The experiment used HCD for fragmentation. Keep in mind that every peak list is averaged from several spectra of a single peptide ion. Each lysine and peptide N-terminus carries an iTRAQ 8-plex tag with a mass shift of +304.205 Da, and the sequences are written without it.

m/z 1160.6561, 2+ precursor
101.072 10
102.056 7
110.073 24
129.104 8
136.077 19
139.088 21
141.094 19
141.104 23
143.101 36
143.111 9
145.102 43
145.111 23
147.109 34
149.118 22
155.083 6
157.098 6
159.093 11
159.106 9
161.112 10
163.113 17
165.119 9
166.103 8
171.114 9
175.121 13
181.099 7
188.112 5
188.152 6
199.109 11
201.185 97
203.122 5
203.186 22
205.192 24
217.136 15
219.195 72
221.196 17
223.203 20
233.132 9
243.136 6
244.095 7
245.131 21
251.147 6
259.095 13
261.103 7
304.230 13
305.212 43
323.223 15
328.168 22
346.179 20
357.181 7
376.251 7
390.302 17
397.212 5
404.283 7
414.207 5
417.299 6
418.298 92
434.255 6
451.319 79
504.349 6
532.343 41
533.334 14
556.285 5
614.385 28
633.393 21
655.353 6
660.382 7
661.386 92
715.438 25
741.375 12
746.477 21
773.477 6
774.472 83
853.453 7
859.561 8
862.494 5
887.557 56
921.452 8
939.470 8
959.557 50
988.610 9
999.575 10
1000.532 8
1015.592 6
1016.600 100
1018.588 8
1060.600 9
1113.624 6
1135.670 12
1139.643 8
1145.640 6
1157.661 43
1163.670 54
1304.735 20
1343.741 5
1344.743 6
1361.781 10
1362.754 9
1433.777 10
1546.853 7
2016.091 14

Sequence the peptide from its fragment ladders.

The precursor m/z of 1160.6561 at charge 2+ translates to a neutral mass of 2319.298 Da.

In the y series, reading runs from the C-terminus and begins at water plus a proton (19.018):
y1 451.319: +432.301 = K(+304.21)
y2 614.385: +163.066 = Y
y3 715.438: +101.053 = T
y4 862.494: +147.056 = F
y5 959.557: +97.063 = P
y6 1060.600: +101.043 = T
y7 1157.661: +97.061 = P
y8 1304.735: +147.074 = F
y9 1433.777: +129.042 = E
y10 1546.853: +113.076 = L/I
Gap between the last y ion and the whole peptide (MH+): 773.45 = an unread stretch

b ions in order from the N-terminus, measured from a proton (1.007):
b1 418.298: +417.291 = L/I with the terminal +304.21
b2 532.343: +114.045 = N
b3 661.386: +129.043 = E
b4 774.472: +113.086 = L/I
b5 887.557: +113.085 = L/I
b6 1016.600: +129.043 = E
b7 1163.670: +147.070 = F
b9 1361.781: +198.111 = a gap (could be P + T, in either order)

The spectrum is assigned to LNELLEFPTPFTYK, calculated mass 2319.298 Da. These steps cannot tell L from I.

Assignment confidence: 0.99
Ions assigned: 102.056 imm. E | 136.077 imm. Y | 171.114 int(PT-CO) | 181.099 int(PT-H2O) | 199.109 int(PT) | 217.136 int(FP-CO) | 243.136 int(EL) | 244.095 int(NE) | 245.131 int(FP) | 305.212 intact tag | 328.168 int(FPT-H2O) | 346.179 int(FPT) | 357.181 int(NEL) | 390.302 a1 | 418.298 b1 | 451.319 y1 | 504.349 a2 | 532.343 b2 | 614.385 y2 | 633.393 a3 | 661.386 b3 | 715.438 y3 | 746.477 a4 | 774.472 b4 | 859.561 a5 | 862.494 y4 | 887.557 b5 | 959.557 y5 | 988.610 a6 | 999.575 b6-NH3 | 1016.600 b6 | 1060.600 y6 | 1135.670 a7 | 1139.643 y7-H2O | 1157.661 y7 | 1163.670 b7 | 1304.735 y8 | 1344.743 b9-NH3 | 1361.781 b9 | 1433.777 y9 | 1546.853 y10